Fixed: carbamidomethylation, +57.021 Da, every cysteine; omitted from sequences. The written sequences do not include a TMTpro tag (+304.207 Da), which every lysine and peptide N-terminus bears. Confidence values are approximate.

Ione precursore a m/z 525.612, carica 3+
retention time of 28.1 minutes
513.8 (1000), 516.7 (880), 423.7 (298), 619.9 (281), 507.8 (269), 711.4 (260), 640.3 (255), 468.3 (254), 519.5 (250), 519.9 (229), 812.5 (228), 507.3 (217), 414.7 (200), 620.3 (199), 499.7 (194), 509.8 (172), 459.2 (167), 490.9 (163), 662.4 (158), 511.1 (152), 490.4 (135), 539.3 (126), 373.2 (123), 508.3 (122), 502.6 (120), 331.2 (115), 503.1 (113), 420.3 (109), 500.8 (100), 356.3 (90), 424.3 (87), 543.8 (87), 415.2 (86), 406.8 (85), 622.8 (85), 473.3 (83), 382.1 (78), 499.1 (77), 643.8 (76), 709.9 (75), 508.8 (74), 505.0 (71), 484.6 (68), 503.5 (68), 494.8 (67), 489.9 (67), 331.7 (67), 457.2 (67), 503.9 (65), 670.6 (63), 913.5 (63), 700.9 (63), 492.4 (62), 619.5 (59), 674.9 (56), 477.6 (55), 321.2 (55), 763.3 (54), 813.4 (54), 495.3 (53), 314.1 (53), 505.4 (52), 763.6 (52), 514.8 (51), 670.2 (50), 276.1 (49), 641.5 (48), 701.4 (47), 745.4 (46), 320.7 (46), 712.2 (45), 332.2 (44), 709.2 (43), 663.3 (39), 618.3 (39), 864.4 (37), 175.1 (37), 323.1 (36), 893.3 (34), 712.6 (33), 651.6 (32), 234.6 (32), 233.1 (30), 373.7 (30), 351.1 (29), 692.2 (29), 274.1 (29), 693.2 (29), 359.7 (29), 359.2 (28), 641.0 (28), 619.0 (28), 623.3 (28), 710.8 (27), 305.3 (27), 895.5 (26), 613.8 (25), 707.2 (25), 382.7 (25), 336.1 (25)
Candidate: DNQTTATAHGVR
Confidence: 99%
Chemical formula: C58[13C]7H108N20[15N]2O23
Bond coverage: 10 of 11
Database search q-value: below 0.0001
Organism: Streptomyces formicae
Interpreted peaks: y1 (175.1), y2 (274.1), y6++ (320.7), y3 (331.2), y7++ (356.3), y8++ (406.8), b1 (420.3), y9++ (457.2), b6-H2O++ (459.2), y4 (468.3), b7-H2O++ (509.8), precursor-H2O+++ (519.9), y5 (539.3), b9++ (622.8), y6 (640.3), b3 (662.4), b3 isotope (663.3), y7 (711.4), y7 isotope (712.2), b4-H2O (745.4), y8 (812.5), y8 isotope (813.4), b5 (864.4), y9 (913.5)

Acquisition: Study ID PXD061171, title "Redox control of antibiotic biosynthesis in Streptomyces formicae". The origin of the sample is Streptomyces formicae. Digestion protease: trypsin. The instrument in this experiment was Orbitrap Eclipse; ions were fragmented by CID. Fragment masses are of low resolution, good to about 0.5 m/z.